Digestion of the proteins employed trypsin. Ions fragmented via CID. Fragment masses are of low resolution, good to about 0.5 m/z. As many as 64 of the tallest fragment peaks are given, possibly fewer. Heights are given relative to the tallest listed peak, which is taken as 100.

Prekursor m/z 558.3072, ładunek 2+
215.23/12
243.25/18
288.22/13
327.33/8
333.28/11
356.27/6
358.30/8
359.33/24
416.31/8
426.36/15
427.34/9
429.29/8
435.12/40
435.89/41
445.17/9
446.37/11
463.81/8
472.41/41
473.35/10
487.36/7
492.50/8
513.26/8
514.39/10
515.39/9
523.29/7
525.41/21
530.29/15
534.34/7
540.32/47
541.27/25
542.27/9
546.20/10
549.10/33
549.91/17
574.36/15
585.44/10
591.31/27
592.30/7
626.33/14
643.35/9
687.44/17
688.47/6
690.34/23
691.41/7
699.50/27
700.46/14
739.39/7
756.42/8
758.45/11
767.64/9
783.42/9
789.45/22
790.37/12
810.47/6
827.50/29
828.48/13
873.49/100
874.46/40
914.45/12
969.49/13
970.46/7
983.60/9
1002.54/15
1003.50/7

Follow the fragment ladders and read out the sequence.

For the precursor at m/z 558.3072 in charge state 2+, the neutral mass is 1114.600 Da.

The y-ion series, read from the C-terminus, with a start of 19.018 (water plus a proton):
y2 333.28: +314.26 = possibly K/Q + W
y3 446.37: +113.09 = L/I
y4 574.36: +127.99 = K/Q
y5 687.44: +113.08 = L/I
y6 758.45: +71.01 = A
y7 873.49: +115.04 = D
y8 1002.54: +129.05 = E
MH+ exceeds the last y ion by 113.07, corresponding to L/I

For the b series, read from the N-terminus and start from a proton (1.007):
b2 243.25: +242.24 = possibly E + L/I, or K/Q + N
b3 358.30: +115.05 = D
b 783.42: +425.12 = a stretch that the mass alone does not identify
b 969.49: +186.07 = W
Last b ion to MH+ minus water: 128.11 = K/Q

This spectrum was matched to IEDALQLWK, which has a computed mass of 1114.602 Da. These steps cannot tell L from I or K from Q.

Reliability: 0.99
Fragment ions: 873.49 [y7], 874.46 [y7 isotope], 549.10 [p-H2O^2+], 243.25 [b2], 687.44 [y5], 574.36 [y4], 1002.54 [y8], 969.49 [b8], 215.23 [a2], 758.45 [y6], 333.28 [y2], 446.37 [y3], 783.42 [b7], 358.30 [b3], 429.29 [b4 or y3-NH3], 1003.50 [y8 isotope], 970.46 [b8 isotope], 688.47 [y5 isotope]